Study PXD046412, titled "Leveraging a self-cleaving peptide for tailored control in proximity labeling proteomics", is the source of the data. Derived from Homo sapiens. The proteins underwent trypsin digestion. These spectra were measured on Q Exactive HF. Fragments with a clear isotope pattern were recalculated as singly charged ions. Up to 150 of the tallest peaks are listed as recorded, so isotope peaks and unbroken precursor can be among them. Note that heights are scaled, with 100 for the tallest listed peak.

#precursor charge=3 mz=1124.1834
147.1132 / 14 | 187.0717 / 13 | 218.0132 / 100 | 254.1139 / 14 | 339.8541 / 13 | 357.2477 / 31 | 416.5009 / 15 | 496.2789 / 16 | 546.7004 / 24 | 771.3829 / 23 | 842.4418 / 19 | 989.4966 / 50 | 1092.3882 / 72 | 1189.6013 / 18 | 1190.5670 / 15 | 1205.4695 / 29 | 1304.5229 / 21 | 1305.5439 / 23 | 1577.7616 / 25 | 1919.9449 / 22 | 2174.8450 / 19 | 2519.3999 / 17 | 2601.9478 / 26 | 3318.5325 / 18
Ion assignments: 1092.3882 -> b9 | 989.4966 -> y9 | 357.2477 -> y3 | 1205.4695 -> b10 | 1577.7616 -> y15 | 546.7004 -> b9^2 | 771.3829 -> y7 | 1919.9449 -> y19 | 1304.5229 -> b11 | 842.4418 -> y8 | 1189.6013 -> y11 | 147.1132 -> y1 | 187.0717 -> int. AD
Possible identities: {"M[Oxidation]YHDDDLADLVFPSSATADTSIFAGQNDPLK": "strong"}
Theoretical neutral mass: 3369.5347 Da | Error: -1.9 ppm | Explained intensity: 57% | Bond coverage: 11 of 30 | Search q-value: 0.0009 | Source protein: Microtubule-associated protein 4 (MAP4, P27816) | Location: 143-173 | Precursor neutral mass: 3369.528 Da | Order taken from the database: M1-D9, P13-A16, T17-T20, S21-I22, G25-D28, P29-L30